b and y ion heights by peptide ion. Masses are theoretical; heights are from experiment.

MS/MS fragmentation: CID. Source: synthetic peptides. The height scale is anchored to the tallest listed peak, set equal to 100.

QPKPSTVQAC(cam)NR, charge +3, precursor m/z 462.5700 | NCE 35
[324.648,43] = y5(2+)
[374.182,21] = y6(2+)
[424.706,36] = y7(2+)
[449.193,21] = y3
[451.266,43] = b4
[520.230,50] = y4
[648.288,100] = y5

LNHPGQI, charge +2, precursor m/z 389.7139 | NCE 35
[132.102,25] = y1
[228.134,6] = b2
[260.160,4] = y2
[276.150,2] = y5(2+)
[317.182,2] = y3
[324.167,33] = b6(2+)
[333.172,5] = y6(2+)
[365.193,72] = b3
[414.235,71] = y4
[519.267,8] = b5
[551.294,9] = y5
[647.326,100] = b6
[665.337,18] = y6

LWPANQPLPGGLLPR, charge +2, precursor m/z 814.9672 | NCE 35
[272.172,2] = y2
[300.171,1] = b2
[665.385,100] = y13(2+)
[709.436,8] = y7
[710.362,7] = b6
[758.425,1] = y14(2+)
[919.572,16] = y9
[920.499,8] = b8
[1047.631,2] = y10
[1161.674,2] = y11
[1329.764,5] = y13
[1357.763,2] = b13

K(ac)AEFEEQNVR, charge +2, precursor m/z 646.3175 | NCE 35
[242.150,27] = b2
[274.187,6] = y2
[371.193,32] = b3
[388.230,13] = y3
[516.289,28] = y4
[518.261,13] = b4
[525.746,3] = y8(2+)
[559.262,4] = b9(2+)
[561.265,1] = y9(2+)
[774.374,34] = y6
[776.346,8] = b6
[904.405,8] = b7
[921.442,54] = y7
[1018.448,5] = b8
[1050.485,100] = y8
[1117.516,11] = b9
[1121.522,8] = y9

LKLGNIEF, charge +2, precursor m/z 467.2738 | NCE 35
[166.086,68] = y1
[242.186,49] = b2
[295.129,25] = y2
[320.213,3] = b6(2+)
[355.270,6] = b3
[384.734,26] = b7(2+)
[408.213,22] = y3
[410.732,2] = y7(2+)
[412.292,6] = b4
[522.256,4] = y4
[526.335,8] = b5
[579.277,5] = y5
[639.419,27] = b6
[692.361,100] = y6
[768.461,91] = b7
[820.456,5] = y7

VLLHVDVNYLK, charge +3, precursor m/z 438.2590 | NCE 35
[213.160,8] = b2
[425.737,2] = y7(2+)
[463.303,1] = b4
[494.267,4] = y8(2+)
[537.303,2] = y4
[550.809,100] = y9(2+)
[607.351,39] = y10(2+)
[636.372,1] = y5
[751.398,2] = y6
[850.467,3] = y7

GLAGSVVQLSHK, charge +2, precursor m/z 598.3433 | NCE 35
[242.150,4] = b3
[284.172,7] = y2
[299.171,2] = b4
[371.204,23] = y3
[386.203,6] = b5
[405.745,2] = y7(2+)
[449.261,11] = y8(2+)
[477.772,38] = y9(2+)
[484.288,16] = y4
[485.272,8] = b6
[513.291,100] = y10(2+)
[569.833,4] = y11(2+)
[584.340,5] = b7
[612.346,23] = y5
[711.415,69] = y6
[712.399,20] = b8
[810.483,28] = y7
[825.483,11] = b9
[897.515,18] = y8
[912.515,7] = b10
[954.537,26] = y9
[1025.574,17] = y10
[1049.574,10] = b11

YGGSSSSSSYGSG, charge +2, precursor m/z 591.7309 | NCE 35
[220.093,26] = y3
[221.092,4] = b2
[278.114,7] = b3
[365.146,30] = b4
[383.156,56] = y4
[452.178,33] = b5
[470.188,74] = y5
[539.210,56] = b6
[557.220,81] = y6
[626.242,52] = b7
[644.252,59] = y7
[713.274,48] = b8
[731.284,33] = y8
[800.306,67] = b9
[818.316,11] = y9
[905.348,7] = y10
[962.370,7] = y11
[963.369,100] = b10
[1020.391,52] = b11

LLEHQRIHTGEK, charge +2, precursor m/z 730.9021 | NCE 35
[333.177,10] = y3
[420.738,6] = y7(2+)
[434.225,18] = y4
[493.277,73] = b4
[514.293,8] = b8(2+)
[553.297,41] = y9(2+)
[564.817,8] = b9(2+)
[571.283,22] = y5
[593.328,10] = b10(2+)
[617.818,22] = y10(2+)
[621.336,6] = b5
[657.849,39] = b11(2+)
[674.360,8] = y11(2+)
[684.367,12] = y6
[777.437,16] = b6
[840.469,20] = y7
[890.521,18] = b7
[968.527,100] = y8
[1027.580,33] = b8
[1105.586,8] = y9
[1128.627,4] = b9
[1234.629,4] = y10
[1314.691,4] = b11

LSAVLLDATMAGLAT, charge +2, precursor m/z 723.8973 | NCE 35
[304.187,3] = y3
[361.208,3] = y4
[371.229,9] = b4
[432.245,4] = y5
[484.313,15] = b5
[563.286,13] = y6
[597.397,49] = b6
[664.333,100] = y7
[712.424,19] = b7
[735.371,6] = y8
[783.461,17] = b8
[850.398,59] = y9
[884.509,12] = b9
[963.482,15] = y10
[1015.549,13] = b10
[1076.566,12] = y11
[1086.586,12] = b11
[1143.608,6] = b12
[1175.634,1] = y12
[1256.692,17] = b13
[1327.729,4] = b14

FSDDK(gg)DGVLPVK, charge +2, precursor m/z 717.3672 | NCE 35
[235.108,3] = b2
[246.181,4] = y2
[343.234,100] = y3
[350.135,2] = b3
[456.318,62] = y4
[465.162,10] = b4
[485.290,5] = y8(2+)
[489.712,2] = b8(2+)
[542.803,7] = y9(2+)
[555.386,4] = y5
[594.780,1] = b10(2+)
[600.317,30] = y10(2+)
[612.408,38] = y6
[643.833,22] = y11(2+)
[707.299,27] = b5
[727.435,25] = y7
[822.326,21] = b6
[879.348,2] = b7
[969.573,23] = y8
[978.416,40] = b8
[1084.600,11] = y9
[1091.500,96] = b9
[1188.553,1] = b10
[1199.627,8] = y10
[1286.659,2] = y11
[1287.622,16] = b11

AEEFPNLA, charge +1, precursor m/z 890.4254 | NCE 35
[414.235,36] = y4
[477.198,1] = b4
[561.303,8] = y5
[574.251,1] = b5
[688.294,5] = b6
[690.346,3] = y6
[801.378,100] = b7
[819.388,2] = y7

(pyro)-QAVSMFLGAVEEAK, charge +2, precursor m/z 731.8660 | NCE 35
[218.150,1] = y2
[282.145,3] = b3
[347.193,6] = y3
[352.185,3] = y7(2+)
[369.177,4] = b4
[476.235,31] = y4
[482.261,26] = y9(2+)
[500.217,15] = b5
[547.781,1] = y10(2+)
[575.304,37] = y5
[591.297,12] = y11(2+)
[640.831,9] = y12(2+)
[646.341,17] = y6
[647.286,54] = b6
[676.350,3] = y13(2+)
[703.362,100] = y7
[760.370,46] = b7
[816.446,39] = y8
[817.391,29] = b8
[888.428,28] = b9
[963.515,53] = y9
[987.497,28] = b10
[1094.555,5] = y10
[1116.539,6] = b11
[1181.587,3] = y11
[1245.582,4] = b12
[1316.619,7] = b13